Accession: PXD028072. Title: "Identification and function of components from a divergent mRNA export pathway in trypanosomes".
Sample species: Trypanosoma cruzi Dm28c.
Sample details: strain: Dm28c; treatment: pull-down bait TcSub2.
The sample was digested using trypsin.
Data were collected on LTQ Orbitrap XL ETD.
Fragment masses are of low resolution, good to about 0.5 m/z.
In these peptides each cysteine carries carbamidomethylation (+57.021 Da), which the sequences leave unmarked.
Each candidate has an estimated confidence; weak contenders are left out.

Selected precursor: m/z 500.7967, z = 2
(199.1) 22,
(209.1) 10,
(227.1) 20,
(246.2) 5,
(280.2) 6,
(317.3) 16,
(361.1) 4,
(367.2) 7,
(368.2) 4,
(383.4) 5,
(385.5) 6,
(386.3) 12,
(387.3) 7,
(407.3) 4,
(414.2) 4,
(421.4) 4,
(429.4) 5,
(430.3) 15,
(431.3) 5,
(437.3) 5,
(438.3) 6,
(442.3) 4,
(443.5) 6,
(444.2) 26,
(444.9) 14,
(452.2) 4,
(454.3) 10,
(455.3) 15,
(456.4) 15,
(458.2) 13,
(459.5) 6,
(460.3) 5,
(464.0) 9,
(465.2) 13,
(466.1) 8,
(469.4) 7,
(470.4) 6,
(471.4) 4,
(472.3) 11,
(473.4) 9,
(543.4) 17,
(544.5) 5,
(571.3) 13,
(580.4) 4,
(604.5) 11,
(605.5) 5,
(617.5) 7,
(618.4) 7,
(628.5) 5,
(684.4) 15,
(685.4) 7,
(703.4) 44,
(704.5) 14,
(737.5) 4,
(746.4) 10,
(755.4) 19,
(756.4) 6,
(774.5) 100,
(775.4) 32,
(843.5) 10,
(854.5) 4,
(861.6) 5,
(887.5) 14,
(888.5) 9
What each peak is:
* 246.2 = y2 +VK
* 317.3 = y3 +A
* 430.3 = y4 +L
* 543.4 = y5 +L
* 703.4 = y6 +C
* 774.5 = y7 +A
* 861.6 = y8 +S
* 227.1 = b2 +[+26.0157]-LS
* 458.2 = b4 +AC
* 571.3 = b5 +L
* 684.4 = b6 +L
* 755.4 = b7 +A
* 854.5 = b8 +V
* 209.1 = b2-18
* 280.2 = b3-18
* 737.5 = b7-18
* 199.1 = a2
* 544.5 = y5+i
* 704.5 = y6+i
* 775.4 = y7+i
Possible identities: {"[+26.0157]-LSACLLAVK": "85%"}
Mods: an acetaldehyde adduct on the N-terminus | Monoisotopic mass: 999.5787 Da | Mass error: +0.2 ppm | Backbone bonds with an ion: 8 of 8 | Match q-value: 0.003 | Source protein: Importin N-terminal domain-containing protein (TCDM_07317, V5BAA2) | Residues: 369-377 | Protein's organism: Trypanosoma cruzi